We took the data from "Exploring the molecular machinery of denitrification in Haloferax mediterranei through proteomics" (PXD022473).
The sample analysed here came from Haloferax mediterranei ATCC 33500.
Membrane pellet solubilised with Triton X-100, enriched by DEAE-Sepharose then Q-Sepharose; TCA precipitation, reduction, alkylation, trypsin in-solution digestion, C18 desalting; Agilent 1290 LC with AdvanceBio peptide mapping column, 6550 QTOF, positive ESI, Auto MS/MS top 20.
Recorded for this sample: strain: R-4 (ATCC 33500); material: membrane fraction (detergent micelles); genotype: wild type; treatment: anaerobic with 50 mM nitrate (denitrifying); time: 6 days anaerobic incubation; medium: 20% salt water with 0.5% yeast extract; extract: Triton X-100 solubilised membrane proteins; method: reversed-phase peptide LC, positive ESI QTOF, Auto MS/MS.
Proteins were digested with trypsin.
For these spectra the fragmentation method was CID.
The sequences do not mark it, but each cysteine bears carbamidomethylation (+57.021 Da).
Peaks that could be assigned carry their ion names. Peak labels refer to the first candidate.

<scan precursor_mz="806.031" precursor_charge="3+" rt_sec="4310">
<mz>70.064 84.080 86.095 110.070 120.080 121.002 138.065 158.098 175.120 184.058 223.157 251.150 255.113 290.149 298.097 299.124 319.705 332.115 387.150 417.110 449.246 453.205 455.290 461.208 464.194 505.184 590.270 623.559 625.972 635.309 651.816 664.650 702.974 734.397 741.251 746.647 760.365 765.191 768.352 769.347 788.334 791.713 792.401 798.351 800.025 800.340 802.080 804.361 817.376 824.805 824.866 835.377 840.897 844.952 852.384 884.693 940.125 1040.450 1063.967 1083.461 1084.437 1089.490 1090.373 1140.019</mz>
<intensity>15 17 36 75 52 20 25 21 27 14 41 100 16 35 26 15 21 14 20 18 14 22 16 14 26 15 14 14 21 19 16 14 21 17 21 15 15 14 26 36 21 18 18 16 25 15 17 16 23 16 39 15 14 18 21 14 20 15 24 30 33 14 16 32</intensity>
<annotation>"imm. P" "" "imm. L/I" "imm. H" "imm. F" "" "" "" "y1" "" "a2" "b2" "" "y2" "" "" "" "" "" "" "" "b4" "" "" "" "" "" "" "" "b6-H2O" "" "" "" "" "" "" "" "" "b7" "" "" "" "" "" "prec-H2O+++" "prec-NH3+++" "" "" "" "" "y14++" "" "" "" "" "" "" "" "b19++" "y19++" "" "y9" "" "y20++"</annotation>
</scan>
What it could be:
* HLSDSIDPEFEGTHLFEGDDR | 45%
Precursor neutral mass: 2415.071 Da